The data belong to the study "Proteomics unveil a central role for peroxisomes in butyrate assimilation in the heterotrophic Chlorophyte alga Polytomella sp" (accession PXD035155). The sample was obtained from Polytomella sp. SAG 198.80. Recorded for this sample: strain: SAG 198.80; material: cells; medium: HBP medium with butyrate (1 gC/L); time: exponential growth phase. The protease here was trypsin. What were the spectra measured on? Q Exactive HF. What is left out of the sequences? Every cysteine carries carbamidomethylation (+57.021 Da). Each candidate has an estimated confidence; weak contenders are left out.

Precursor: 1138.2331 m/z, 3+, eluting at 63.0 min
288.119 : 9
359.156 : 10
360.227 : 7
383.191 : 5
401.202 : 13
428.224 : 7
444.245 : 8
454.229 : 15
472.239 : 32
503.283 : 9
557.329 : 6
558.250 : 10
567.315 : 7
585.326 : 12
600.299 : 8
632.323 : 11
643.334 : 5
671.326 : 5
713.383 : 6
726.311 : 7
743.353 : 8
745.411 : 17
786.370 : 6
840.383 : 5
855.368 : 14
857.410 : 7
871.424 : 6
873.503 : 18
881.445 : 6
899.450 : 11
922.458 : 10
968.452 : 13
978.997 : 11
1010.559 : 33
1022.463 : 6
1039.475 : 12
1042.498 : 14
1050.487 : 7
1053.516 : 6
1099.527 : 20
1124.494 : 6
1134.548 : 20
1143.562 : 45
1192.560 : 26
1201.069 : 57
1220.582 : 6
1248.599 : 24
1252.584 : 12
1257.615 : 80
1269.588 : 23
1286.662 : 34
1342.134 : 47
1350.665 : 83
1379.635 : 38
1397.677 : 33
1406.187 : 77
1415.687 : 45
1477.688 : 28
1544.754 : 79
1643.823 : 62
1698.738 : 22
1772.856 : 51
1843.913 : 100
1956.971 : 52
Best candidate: ALTDAIQWLDSNQLAEVEEFEHKLEEVQK (0.99)
Modified residues: none | Elemental formula: C151H234N38O52 | Measured neutral mass: 3411.677 Da | Residues whose order the peaks leave open: A1-D4, S11-Q13, F20-E21, E26-K29
Marked peaks:
  288.119 internal-TDA
  383.191 b4-H2O+
  401.202 b4+
  444.245 a5+
  454.229 b5-H2O+
  472.239 b5+
  503.283 y4+
  557.329 a6+
  567.315 b6-H2O+
  585.326 b6+
  632.323 y5+
  713.383 b7+
  745.411 y6+
  873.503 y7+
  881.445 b8-H2O+
  899.450 b8+
  922.458 y15++
  978.997 y16++
  1010.559 y8+
  1134.548 y19-H2O++
  1143.562 y19++
  1192.560 y20-NH3++
  1201.069 y20++
  1248.599 y21-H2O++
  1257.615 y21++
  1286.662 y10+
  1342.134 y22-NH3++
  1350.665 y22++
  1406.187 y23-NH3++
  1544.754 y12+
  1643.823 y13+
  1772.856 y14+
  1843.913 y15+
  1956.971 y16+